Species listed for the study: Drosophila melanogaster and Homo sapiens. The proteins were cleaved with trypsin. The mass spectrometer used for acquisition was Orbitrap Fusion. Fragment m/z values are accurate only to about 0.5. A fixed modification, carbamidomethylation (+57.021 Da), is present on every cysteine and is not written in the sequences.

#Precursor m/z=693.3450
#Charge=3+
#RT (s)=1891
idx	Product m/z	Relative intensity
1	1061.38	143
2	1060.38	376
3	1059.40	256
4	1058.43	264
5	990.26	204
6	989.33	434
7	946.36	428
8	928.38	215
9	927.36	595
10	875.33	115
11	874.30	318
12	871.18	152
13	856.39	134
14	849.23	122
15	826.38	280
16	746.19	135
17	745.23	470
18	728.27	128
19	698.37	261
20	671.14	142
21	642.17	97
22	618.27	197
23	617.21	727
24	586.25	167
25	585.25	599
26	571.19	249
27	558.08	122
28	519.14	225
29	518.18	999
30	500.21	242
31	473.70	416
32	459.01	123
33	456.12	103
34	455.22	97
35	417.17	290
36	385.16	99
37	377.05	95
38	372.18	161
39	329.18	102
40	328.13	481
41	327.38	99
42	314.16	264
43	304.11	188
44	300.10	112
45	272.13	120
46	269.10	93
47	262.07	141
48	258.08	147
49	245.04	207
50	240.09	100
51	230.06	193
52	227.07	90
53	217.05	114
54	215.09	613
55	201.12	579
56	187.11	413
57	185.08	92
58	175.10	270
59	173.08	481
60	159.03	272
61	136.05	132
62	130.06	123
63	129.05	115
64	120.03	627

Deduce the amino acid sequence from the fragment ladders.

At charge 3+, a precursor m/z of 693.3450 gives a neutral mass of 2077.013 Da.

The y ions, taken from the C-terminus, build up from water plus a proton (19.018):
y1 175.10: +156.08 = R
y2 304.11: +129.01 = E
y3 417.17: +113.06 = L/I
y4 518.18: +101.01 = T
y5 617.21: +99.03 = V
y6 745.23: +128.02 = K/Q
y7 874.30: +129.07 = E
y8 989.33: +115.03 = D
y9 1060.38: +71.05 = A
Last y -> MH+ (whole peptide): 1017.64 = an open gap

The b-ion series, read from the N-terminus, with a start of 1.007 (one proton):
b2 201.12: +200.11 = a gap (could be A + E, or L/I + S, or T + V, in either order)
b3 314.16: +113.04 = L/I
b5 571.19: +257.03 = a gap (could be A + W, or C(+57.02) + P, or E + K/Q, or R + T, in either order)
b6 642.17: +70.98 = A
b8 871.18: +229.01 = a gap (could be D + N, or K/Q + T, in either order)

Across the two ladders, b 871.18 to the complement of y 1060.38: 147.47 = F

That gives (200.11 Da)L(257.03 Da)A(229.01 Da)FADE(K/Q)VTLER; these steps do not settle the rest. Mass does not tell L from I, so L stands for either.

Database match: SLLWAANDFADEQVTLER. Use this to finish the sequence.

SL accounts for the 200.11 gap (calc. 200.116).
WA accounts for the 257.03 gap (calc. 257.116).
ND accounts for the 229.01 gap (calc. 229.070).
Peptide mass: 2077.012 Da (calculated).

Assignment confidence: 0.99
Matched peaks:
* 175.10 = y1 +R
* 304.11 = y2 +E
* 417.17 = y3 +L
* 518.18 = y4 +T
* 617.21 = y5 +V
* 745.23 = y6 +Q
* 874.30 = y7 +E
* 989.33 = y8 +D
* 1060.38 = y9 +A
* 201.12 = b2 +SL
* 314.16 = b3 +L
* 571.19 = b5 +WA
* 642.17 = b6 +A
* 871.18 = b8 +ND
* 173.08 = a2
* 500.21 = b4 or y4-18
* 728.27 = y6-17 or a7
* 120.03 = immonium F
* 159.03 = immonium W
* 519.14 = y4 iso1
* 618.27 = y5 iso1
* 746.19 = y6 iso1
* 875.33 = y7 iso1
* 990.26 = y8 iso1
* 1061.38 = y9 iso1